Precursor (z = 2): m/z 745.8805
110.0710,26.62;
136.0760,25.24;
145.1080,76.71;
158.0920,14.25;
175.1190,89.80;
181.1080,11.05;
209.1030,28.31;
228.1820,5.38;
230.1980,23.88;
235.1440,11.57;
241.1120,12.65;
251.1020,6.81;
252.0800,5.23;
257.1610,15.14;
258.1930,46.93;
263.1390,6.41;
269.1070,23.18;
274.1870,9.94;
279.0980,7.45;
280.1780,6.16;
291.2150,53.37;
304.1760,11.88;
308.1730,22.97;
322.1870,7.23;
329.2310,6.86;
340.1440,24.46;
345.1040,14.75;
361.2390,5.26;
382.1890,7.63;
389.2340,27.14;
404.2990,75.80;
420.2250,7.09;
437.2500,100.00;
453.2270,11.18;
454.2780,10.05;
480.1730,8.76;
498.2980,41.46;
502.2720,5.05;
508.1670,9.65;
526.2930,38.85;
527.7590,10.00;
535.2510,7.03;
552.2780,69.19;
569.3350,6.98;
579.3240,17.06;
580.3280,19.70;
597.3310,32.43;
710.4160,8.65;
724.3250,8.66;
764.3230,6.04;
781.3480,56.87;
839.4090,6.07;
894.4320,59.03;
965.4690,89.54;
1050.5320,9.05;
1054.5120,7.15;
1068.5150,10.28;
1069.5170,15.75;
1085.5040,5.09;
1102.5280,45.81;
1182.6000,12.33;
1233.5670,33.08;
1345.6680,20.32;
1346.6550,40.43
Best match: (+144.10)-LMHAIGGDDYVR - 99%
Molecular formula: C62[13C]3H103N18[15N]O19S
Calculated mass: 1489.7469 Da
Error: -0.3 ppm
Backbone bonds with an ion: 10 of 11
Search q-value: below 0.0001
Protein's organism: Mus musculus
Observed mass: 1489.746 Da
Residues whose order the peaks leave open: G7-D8
Interpreted peaks:
110.0710,26.62 (immonium H);
136.0760,25.24 (immonium Y);
145.1080,76.71 (whole tag);
158.0920,14.25 (y1-17);
175.1190,89.80 (y1);
181.1080,11.05 (int. HA-28);
209.1030,28.31 (int. HA);
228.1820,5.38 (?);
230.1980,23.88 (a1);
235.1440,11.57 (int. YV-28);
241.1120,12.65 (int. MH-28);
251.1020,6.81 (int. DY-28);
252.0800,5.23 (?);
257.1610,15.14 (y2-17);
258.1930,46.93 (b1);
263.1390,6.41 (int. YV);
269.1070,23.18 (int. MH);
274.1870,9.94 (y2);
279.0980,7.45 (int. DY);
280.1780,6.16 (?);
291.2150,53.37 (?);
304.1760,11.88 (?);
308.1730,22.97 (?);
322.1870,7.23 (int. HAI);
329.2310,6.86 (?);
340.1440,24.46 (int. MHA);
345.1040,14.75 (int. GGDD);
361.2390,5.26 (a2);
382.1890,7.63 (?);
389.2340,27.14 (b2);
404.2990,75.80 (?);
420.2250,7.09 (y3-17);
437.2500,100.00 (y3);
453.2270,11.18 (int. MHAI);
454.2780,10.05 (?);
480.1730,8.76 (?);
498.2980,41.46 (a3);
502.2720,5.05 (?);
508.1670,9.65 (?);
526.2930,38.85 (b3);
527.7590,10.00 (b9^2);
535.2510,7.03 (y4-17);
552.2780,69.19 (y4);
569.3350,6.98 (a4);
579.3240,17.06 (b4-18);
580.3280,19.70 (?);
597.3310,32.43 (b4);
710.4160,8.65 (b5);
724.3250,8.66 (y6);
764.3230,6.04 (y7-17);
781.3480,56.87 (y7);
839.4090,6.07 (?);
894.4320,59.03 (y8);
965.4690,89.54 (y9);
1050.5320,9.05 (?);
1054.5120,7.15 (b9);
1068.5150,10.28 (?);
1069.5170,15.75 (?);
1085.5040,5.09 (y10-17);
1102.5280,45.81 (y10);
1182.6000,12.33 (?);
1233.5670,33.08 (y11);
1345.6680,20.32 (?);
1346.6550,40.43 (?)

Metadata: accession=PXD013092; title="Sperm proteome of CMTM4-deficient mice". The material is from Mus musculus. Recorded for this sample: material: sperm; itraq mix: Cmtm4 knockout and wild type. The protein sample was treated with trypsin for digestion. The experiment used Q Exactive as its mass spectrometer.